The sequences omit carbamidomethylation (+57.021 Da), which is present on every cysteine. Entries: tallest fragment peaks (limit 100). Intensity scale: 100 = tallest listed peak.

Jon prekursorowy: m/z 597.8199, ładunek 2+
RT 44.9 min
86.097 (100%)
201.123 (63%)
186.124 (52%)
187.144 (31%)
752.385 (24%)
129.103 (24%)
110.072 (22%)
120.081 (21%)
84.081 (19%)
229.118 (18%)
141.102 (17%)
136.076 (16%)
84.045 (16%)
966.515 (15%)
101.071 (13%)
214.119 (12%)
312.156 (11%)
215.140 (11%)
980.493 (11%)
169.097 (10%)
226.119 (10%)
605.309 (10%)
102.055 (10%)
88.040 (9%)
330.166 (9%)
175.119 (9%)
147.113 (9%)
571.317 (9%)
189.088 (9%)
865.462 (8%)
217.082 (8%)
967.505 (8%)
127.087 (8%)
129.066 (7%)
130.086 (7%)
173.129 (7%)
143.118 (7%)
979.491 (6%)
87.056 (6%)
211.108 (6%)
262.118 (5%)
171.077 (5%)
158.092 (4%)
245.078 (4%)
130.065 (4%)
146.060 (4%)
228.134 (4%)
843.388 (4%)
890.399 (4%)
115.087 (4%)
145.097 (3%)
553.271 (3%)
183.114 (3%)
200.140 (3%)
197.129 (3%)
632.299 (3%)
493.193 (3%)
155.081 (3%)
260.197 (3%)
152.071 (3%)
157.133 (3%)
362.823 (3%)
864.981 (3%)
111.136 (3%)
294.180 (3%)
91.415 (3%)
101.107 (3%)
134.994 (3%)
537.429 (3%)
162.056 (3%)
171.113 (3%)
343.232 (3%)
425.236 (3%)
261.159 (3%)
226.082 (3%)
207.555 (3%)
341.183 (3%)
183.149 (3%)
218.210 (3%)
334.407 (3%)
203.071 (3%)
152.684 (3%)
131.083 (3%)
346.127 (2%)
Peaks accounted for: 86.10 is immonium L/I | 201.12 is a2 | 752.39 is y6 | 129.10 is y1-18 | 120.08 is immonium F | 84.08 is immonium K-17 | 229.12 is b2 | 84.05 is immonium E-18 | 966.52 is y8 | 312.16 is b3-18 | 605.31 is y5 | 102.06 is immonium E | 88.04 is a1 | 330.17 is b3 | 147.11 is y1 | 865.46 is y7 | 130.09 is y1-17 | 211.11 is b2-18 | 493.19 is int FSEE | 260.20 is y2 | 101.11 is immonium K | 425.24 is b4-18 | 346.13 is int SEE
Putative peptide: DITIFSEELK (99%)
Mods: none
Calculated monoisotopic mass: 1193.6180 Da
Bonds covered: 6 of 9
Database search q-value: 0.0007
Order not shown by the fragments: D1-I2, S6-E8

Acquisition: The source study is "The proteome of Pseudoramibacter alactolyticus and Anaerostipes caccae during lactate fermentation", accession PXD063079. The study covers Anaerostipes caccae and Pseudoramibacter alactolyticus. Sample details: material: cells; time: mid-exponential phase. Enzyme: trypsin. Acquisition details: instrument Q Exactive, fragmentation HCD.